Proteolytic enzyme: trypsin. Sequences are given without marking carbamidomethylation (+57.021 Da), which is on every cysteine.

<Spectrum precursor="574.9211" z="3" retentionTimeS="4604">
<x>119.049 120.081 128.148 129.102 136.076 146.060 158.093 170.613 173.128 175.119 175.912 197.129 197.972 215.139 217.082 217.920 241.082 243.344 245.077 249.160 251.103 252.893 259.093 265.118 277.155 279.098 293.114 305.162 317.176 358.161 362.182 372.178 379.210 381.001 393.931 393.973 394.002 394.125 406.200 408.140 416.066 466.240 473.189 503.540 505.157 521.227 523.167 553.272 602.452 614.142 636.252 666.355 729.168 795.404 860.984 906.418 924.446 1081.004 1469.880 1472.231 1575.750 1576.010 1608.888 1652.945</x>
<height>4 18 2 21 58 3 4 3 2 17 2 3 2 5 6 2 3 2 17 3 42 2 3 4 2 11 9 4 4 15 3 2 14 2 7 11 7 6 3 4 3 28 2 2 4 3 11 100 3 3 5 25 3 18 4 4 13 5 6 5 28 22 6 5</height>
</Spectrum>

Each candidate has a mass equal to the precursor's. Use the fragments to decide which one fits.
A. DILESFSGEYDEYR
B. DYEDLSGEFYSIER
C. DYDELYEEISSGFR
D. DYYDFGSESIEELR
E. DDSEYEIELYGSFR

C
Matched b and y ions: 1 for A, 5 for B, 11 for C, 2 for D and 2 for E.

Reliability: 0.99
Interpreted peaks:
* 553.272 = y5
* 136.076 = immonium Y
* 251.103 = a2
* 466.240 = y4
* 666.355 = y6
* 795.404 = y7
* 120.081 = immonium F
* 175.119 = y1
* 245.077 = DE internal
* 358.161 = DEL internal
* 379.210 = y3
* 924.446 = y8
* 523.167 = b4
* 279.098 = b2
* 293.114 = YE internal
* 217.082 = DE-CO internal
* 394.125 = b3
* 636.252 = b5
* 408.140 = YDE internal
* 265.118 = YE-CO internal
* 505.157 = b4-H2O
* 158.093 = y1-NH3
* 305.162 = y2-NH3
* 249.160 = LY-CO internal
* 521.227 = YDEL internal
* 241.082 = EE-H2O internal
* 259.093 = EE internal
* 362.182 = y3-NH3
* 406.200 = ELY internal
* 372.178 = EEI internal
* 277.155 = LY internal